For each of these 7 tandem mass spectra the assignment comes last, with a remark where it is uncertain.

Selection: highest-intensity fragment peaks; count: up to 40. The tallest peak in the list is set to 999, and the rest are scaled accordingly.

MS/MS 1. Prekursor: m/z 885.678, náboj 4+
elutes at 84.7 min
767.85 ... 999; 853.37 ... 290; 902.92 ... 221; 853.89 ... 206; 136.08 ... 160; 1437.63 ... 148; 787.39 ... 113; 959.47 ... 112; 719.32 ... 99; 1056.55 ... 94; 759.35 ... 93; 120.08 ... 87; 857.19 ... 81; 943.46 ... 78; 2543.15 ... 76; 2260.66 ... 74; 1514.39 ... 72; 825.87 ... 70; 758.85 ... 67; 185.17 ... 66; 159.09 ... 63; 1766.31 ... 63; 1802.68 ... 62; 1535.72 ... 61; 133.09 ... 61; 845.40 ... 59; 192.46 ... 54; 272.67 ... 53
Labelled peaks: 1437.63 y12, 719.32 y12^2, 767.85 y13^2, 853.37 y15^2, 902.92 y16^2, 959.47 y17^2, 787.39 b6, 943.46 b8, 1056.55 b9, 758.85 y13-18^2, 120.08 immonium F, 136.08 immonium Y, 159.09 immonium W, 759.35 y13-18^2 iso1
Possible sequences:
1. VDLWC(cam)IGVLC(cam)YELLVGNPPFESASHNETYR at M+1 | 90%

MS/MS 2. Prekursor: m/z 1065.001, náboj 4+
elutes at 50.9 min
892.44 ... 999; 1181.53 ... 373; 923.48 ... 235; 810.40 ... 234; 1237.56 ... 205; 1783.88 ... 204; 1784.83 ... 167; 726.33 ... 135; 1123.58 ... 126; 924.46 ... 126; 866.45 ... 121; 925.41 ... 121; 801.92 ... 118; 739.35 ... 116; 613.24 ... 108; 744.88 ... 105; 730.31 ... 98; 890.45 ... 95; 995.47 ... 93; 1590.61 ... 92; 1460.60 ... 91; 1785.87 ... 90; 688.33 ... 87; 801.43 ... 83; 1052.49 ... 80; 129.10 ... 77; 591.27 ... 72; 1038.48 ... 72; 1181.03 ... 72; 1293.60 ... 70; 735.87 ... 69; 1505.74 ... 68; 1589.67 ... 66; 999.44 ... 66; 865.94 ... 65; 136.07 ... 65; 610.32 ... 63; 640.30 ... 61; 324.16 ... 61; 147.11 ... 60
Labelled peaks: 147.11 y1, 610.32 y5, 739.35 y6, 810.40 y7, 923.48 y8, 1123.58 y10, 1783.88 y16, 892.44 y16^2, 995.47 b10, 1052.49 b11, 1181.53 b12, 591.27 b12^2, 1505.74 b15, 1181.03 b23^2, 1237.56 b24^2, 129.10 y1-18, 324.16 internal-PPE, 613.24 internal-PEEEQ, 726.33 internal-PEEEQL, 136.07 immonium Y
Possible sequences:
1. KQPPGSEEAAGEPVQN(deam)GAPEEEQLPPESSYSLLAENSYVK | 75%

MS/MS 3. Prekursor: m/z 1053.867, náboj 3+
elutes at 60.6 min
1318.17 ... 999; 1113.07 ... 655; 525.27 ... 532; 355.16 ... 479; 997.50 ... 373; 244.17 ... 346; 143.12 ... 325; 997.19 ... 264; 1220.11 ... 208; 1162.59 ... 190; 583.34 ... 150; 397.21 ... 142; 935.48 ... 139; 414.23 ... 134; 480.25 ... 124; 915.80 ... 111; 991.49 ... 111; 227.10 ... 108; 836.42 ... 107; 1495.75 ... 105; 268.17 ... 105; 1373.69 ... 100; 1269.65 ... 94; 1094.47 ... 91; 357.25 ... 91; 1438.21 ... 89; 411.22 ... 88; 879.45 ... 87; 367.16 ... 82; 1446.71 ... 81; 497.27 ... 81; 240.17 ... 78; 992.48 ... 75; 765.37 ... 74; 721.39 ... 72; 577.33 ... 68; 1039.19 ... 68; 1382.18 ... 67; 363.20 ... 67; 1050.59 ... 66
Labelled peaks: 244.17 y2, 357.25 y3, 583.34 y5, 1050.59 y9, 1113.07 y20^2, 1162.59 y21^2, 1220.11 y22^2, 1269.65 y23^2, 1318.17 y24^2, 1382.18 y25^2, 1446.71 y26^2, 268.17 b2, 397.21 b3, 525.27 b4, 721.39 b6, 836.42 b7, 935.48 b8, 1373.69 y25-17^2, 1438.21 y26-17^2, 143.12 a1, 240.17 a2, 497.27 a4, 227.10 internal-PE, 355.16 internal-PEQ, 411.22 internal-PVDV
Possible sequences:
1. (cam)-LPEQPVDVPSEIADSSMTRPQELPELPK | 40%

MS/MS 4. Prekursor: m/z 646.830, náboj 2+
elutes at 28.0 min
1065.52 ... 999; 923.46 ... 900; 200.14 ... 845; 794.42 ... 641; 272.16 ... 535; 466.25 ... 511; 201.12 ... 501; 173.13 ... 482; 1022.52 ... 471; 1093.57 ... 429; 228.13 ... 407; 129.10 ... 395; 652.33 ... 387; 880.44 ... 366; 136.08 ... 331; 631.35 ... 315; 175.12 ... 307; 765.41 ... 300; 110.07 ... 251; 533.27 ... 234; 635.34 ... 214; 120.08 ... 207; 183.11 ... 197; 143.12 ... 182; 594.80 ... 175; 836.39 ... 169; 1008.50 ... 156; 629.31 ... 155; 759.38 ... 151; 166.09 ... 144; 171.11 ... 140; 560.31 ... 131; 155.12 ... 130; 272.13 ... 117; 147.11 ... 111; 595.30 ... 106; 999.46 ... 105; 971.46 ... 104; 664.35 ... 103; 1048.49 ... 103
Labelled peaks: 175.12 y1, 466.25 y4, 652.33 y5, 765.41 y6, 880.44 y7, 1008.50 y8, 1065.52 y9, 533.27 y9^2, 228.13 b2, 1048.49 y9-17, 200.14 a2, 110.07 immonium H
Possible sequences:
1. NLGQN(deam)LWGPHR | 99%

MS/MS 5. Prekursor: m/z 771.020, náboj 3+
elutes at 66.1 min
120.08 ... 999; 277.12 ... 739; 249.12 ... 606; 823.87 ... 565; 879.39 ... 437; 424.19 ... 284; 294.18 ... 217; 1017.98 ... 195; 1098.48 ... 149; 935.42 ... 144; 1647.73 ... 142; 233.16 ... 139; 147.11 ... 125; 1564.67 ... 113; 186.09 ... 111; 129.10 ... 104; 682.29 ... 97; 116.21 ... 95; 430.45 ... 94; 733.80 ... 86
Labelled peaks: 147.11 y1, 294.18 y2, 935.42 y7, 1098.48 y8, 823.87 y12^2, 1017.98 y15^2, 277.12 b2, 424.19 b3, 129.10 y1-18, 879.39 y13-17^2, 249.12 a2, 120.08 immonium F
Possible sequences:
1. FEFLQPWHQYN(deam)AYYEFK | 80%

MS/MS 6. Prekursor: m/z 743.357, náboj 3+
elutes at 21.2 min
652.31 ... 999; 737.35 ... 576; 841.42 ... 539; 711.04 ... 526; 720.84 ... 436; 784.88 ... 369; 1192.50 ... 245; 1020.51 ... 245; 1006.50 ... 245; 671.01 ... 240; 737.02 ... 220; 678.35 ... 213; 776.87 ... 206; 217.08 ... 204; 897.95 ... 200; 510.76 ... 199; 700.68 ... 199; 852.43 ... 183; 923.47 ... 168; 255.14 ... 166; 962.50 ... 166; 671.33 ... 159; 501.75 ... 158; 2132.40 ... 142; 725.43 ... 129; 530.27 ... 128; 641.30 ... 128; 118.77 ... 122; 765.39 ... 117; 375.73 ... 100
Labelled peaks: 652.31 y11^2, 720.84 y12^2, 784.88 y13^2, 841.42 y14^2, 897.95 y15^2, 217.08 b2, 737.02 precursor-18^3, 737.35 precursor-17^3, 530.27 internal-ERPF
Possible sequences:
1. ESSELLQHPC(cam)TPSGERPFR at M+1 | 90%

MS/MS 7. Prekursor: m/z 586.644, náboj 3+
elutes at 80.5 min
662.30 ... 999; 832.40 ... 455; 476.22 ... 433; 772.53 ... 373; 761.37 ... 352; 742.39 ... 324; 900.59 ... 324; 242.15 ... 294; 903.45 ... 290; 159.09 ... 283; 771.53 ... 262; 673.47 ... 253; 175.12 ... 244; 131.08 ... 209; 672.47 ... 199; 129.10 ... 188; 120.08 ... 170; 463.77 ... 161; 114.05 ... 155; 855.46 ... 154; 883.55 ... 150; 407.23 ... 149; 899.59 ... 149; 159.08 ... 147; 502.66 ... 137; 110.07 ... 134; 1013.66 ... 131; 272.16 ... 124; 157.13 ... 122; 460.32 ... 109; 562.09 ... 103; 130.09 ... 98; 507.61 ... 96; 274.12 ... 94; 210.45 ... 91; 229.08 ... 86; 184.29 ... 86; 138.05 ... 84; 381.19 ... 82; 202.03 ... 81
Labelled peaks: 175.12 y1, 476.22 y3, 662.30 y4, 761.37 y5, 381.19 y5^2, 832.40 y6, 903.45 y7, 274.12 b3, 742.39 b8, 855.46 b9, 242.15 internal-LQ, 159.09 immonium W
Possible sequences:
1. MAALQGLGLAAVWWDR | 99%

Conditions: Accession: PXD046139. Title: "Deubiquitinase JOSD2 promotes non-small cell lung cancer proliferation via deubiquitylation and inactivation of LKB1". Biological source: Homo sapiens. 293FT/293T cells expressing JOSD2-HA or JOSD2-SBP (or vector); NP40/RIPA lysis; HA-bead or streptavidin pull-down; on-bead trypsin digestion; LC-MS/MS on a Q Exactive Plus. The sample: material: cell lysate affinity pull-down. The enzyme used for digestion was trypsin. Tandem mass spectra were obtained on Q Exactive Plus by means of HCD fragmentation.